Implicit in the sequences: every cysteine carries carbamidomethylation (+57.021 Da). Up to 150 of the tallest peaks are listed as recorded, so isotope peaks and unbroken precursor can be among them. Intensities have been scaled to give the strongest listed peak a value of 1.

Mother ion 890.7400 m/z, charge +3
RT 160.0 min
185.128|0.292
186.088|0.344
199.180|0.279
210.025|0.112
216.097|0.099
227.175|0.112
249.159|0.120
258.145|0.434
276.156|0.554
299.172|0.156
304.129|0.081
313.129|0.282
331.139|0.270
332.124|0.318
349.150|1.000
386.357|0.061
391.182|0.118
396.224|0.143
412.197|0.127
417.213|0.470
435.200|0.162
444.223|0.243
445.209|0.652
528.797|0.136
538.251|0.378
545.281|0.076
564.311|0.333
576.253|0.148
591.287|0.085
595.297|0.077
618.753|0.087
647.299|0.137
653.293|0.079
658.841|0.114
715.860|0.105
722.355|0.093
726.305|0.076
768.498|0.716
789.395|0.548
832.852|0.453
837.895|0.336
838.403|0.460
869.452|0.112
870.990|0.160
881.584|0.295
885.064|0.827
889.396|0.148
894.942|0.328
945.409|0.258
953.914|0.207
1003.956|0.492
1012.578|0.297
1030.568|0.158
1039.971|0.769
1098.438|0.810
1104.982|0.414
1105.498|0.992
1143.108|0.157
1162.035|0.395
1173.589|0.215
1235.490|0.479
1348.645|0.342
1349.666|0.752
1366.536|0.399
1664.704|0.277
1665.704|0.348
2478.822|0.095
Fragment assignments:
276.156 → y2 +EK
391.182 → y3 +D
538.251 → y4 +F
1098.438 → y9
1235.490 → y10 +H
1366.536 → y11 +M
1664.704 → y14 +GQI
832.852 → y14^2+
1003.956 → y17^2+ +TQI
1104.982 → y19^2+ +MA
186.088 → b2 +QG
349.150 → b3 +Y
258.145 → y2-H2O
331.139 → b3-H2O
332.124 → b3-NH3
444.223 → b4-H2O
445.209 → b4-NH3
576.253 → b5-NH3
885.064 → prec-NH3^3+
299.172 → int. QIG
417.213 → int. IMAT
1665.704 → y14 isotope
Interpretation: QGYIMATQIGQIMHGMEQDFDEK
Assignment confidence: 99%
Mods: none; Chemical formula: C114H176N30O38S3; Calculated mass: 2669.1924 Da; Precursor error: +2.2 ppm; Share of listed intensity explained: 47%; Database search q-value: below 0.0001; Protein match: EF-hand domain-containing protein (pat-10, G5EF37); Position in protein: 32-54; Organism: Caenorhabditis elegans; Precursor neutral mass: 2669.198 Da

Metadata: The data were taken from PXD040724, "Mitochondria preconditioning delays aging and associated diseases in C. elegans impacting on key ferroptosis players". The analysed material came from Caenorhabditis elegans. The digest was prepared with trypsin. The spectra were recorded on Q Exactive.